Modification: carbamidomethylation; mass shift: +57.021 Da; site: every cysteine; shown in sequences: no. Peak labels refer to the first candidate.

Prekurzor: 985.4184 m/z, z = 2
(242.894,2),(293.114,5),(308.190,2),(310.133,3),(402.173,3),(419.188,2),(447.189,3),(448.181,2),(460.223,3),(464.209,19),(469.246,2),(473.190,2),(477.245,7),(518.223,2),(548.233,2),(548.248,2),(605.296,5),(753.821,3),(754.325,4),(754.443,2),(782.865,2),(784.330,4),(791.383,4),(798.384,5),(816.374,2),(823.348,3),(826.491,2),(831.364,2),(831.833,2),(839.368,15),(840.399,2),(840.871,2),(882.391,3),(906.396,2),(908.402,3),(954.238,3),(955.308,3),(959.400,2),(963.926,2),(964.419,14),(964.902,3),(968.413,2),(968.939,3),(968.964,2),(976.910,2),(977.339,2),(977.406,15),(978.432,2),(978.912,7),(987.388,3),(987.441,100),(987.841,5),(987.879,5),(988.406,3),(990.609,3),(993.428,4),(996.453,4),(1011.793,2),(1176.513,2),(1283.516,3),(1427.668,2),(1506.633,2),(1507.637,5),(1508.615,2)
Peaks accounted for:
mz,ion
477.245,y4
605.296,y5 +Q
791.383,y6 +W
906.396,y7 +D
993.428,y8 +S
1506.633,y12
753.821,y12²⁺
839.368,y13²⁺ +K[Carbamyl]
293.114,b2 +YE
464.209,b3 +K[Carbamyl]
977.406,b7
460.223,y4-NH3
447.189,b3-NH3
959.400,b7-H2O
976.910,parent-NH3²⁺
754.325,y12²⁺ M+1
Possible peptides:
* YEK[Carbamyl]PQCQSDWQCLGK (fairly confident)
Molecular formula: C83H124N24O28S2 | Backbone bonds with an ion: 7 of 14 | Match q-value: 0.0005

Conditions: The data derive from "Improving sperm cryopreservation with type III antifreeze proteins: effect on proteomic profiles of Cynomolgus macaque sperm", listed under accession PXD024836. The sample: organism: Macaca fascicularis; material: sperm. Peptides were produced with trypsin as the protease. The data come from timsTOF Pro.